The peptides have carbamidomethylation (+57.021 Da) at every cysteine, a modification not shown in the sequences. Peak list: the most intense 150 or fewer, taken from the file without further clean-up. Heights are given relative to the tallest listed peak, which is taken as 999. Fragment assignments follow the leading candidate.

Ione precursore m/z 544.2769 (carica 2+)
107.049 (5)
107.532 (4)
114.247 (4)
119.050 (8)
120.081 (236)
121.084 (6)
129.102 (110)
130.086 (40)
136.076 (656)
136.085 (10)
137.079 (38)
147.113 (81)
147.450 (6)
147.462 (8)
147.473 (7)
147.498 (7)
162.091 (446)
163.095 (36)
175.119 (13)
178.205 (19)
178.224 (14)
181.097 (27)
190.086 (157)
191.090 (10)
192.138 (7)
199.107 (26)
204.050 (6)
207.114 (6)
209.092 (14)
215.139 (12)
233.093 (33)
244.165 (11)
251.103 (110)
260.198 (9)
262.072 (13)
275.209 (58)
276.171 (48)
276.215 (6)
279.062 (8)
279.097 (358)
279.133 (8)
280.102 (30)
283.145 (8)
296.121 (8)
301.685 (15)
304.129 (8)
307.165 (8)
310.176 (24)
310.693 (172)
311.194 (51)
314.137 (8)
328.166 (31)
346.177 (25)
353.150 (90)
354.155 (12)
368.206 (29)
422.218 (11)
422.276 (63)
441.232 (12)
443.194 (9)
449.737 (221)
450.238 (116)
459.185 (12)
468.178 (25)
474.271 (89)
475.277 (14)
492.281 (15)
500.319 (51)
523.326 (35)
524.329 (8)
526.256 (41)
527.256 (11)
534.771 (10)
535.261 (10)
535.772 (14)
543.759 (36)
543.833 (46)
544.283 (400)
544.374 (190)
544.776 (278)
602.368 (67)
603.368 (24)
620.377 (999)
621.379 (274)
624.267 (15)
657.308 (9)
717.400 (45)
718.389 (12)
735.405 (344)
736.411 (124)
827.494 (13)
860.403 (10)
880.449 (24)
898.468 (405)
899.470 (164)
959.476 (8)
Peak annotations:
147.11 → y1
275.21 → y2
422.28 → y3
523.33 → y4
620.38 → y5
310.69 → y5^2+
735.41 → y6
368.21 → y6^2+
898.47 → y7
449.74 → y7^2+
190.09 → b1
353.15 → b2
468.18 → b3
129.10 → y1-H2O
130.09 → y1-NH3
602.37 → y5-H2O
301.69 → y5-H2O^2+
717.40 → y6-H2O
880.45 → y7-H2O
162.09 → a1
181.10 → int PT-H2O
199.11 → int PT
251.10 → int YD-CO
276.17 → int FK
279.10 → int YD
314.14 → int DPT
328.17 → int PTF-H2O
346.18 → int PTF
474.27 → int PTFK
120.08 → immonium F
136.08 → immonium Y
121.08 → immonium F isotope
137.08 → immonium Y isotope
163.10 → a1 isotope
191.09 → b1 isotope
276.22 → y2 isotope
280.10 → int YD isotope
311.19 → y5^2+ isotope
354.16 → b2 isotope
450.24 → y7^2+ isotope
475.28 → int PTFK isotope
524.33 → y4 isotope
603.37 → y5-H2O isotope
621.38 → y5 isotope
736.41 → y6 isotope
899.47 → y7 isotope
Peptide candidates: {"(ac)-FYDPTFKK": "very likely"}
Modifications: acetylation on the N-terminus; Precursor mass error: +0.6 ppm; Matched intensity: 80%; Bond coverage: 7 of 7; Neutral mass: 1086.539 Da; Order taken from the database: none

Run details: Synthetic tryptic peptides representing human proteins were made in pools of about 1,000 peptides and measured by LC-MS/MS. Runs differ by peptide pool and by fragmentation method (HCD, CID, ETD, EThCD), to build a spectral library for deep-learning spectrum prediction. Conditions of this sample: run type: standard; material: synthetic tryptic peptide pool. Mass spectrometer: Orbitrap Fusion ETD. Fragmentation method: HCD. The peptides are synthetic standards.